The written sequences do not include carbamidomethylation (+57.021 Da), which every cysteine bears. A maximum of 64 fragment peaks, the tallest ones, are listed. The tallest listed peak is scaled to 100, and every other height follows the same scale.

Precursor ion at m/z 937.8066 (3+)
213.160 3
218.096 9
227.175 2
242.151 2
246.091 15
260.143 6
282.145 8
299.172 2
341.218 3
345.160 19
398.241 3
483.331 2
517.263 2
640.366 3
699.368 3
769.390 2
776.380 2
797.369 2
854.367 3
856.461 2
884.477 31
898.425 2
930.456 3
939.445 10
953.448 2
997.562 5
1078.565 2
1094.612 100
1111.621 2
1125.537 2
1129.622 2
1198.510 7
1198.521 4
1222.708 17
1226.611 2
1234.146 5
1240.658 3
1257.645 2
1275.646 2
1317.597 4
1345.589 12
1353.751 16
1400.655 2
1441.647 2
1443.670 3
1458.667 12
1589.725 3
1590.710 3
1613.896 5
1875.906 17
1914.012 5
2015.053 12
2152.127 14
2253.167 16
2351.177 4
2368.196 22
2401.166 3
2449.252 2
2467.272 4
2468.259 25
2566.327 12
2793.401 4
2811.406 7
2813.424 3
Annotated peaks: 884.477 y7; 997.562 y8; 1094.612 y9; 1222.708 y10; 1353.751 y11; 1613.896 y13; 1914.012 y16; 2015.053 y17; 2152.127 y18; 2253.167 y19; 2368.196 y20; 2467.272 y21; 1234.146 y21^2; 2566.327 y22; 246.091 b2; 345.160 b3; 797.369 b7; 1198.510 b11; 1345.589 b12; 1458.667 b13; 1589.725 b14; 856.461 y14-NH3^2; 2351.177 y20-NH3; 2449.252 y21-H2O; 1441.647 b13-NH3; 218.096 a2; 1317.597 a12; 2811.406 prec; 260.143 internal MK
Suggested sequence: NMVVDTHTANDFIMKPLPNHLFTR
P(correct): 99%
PTMs: none
Mass error: -0.6 ppm
Matched intensity: 72%
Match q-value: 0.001
Observed mass: 2810.398 Da
Order not shown by the fragments: N1-M2, A9-D11, P18-R24

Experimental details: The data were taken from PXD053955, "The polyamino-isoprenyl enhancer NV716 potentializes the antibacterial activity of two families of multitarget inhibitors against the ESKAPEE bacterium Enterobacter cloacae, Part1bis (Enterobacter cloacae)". Biological source: Enterobacter cloacae. Digestion was done with trypsin. Which instrument? Q Exactive Plus. Note that fragments of known charge are reported as if singly charged.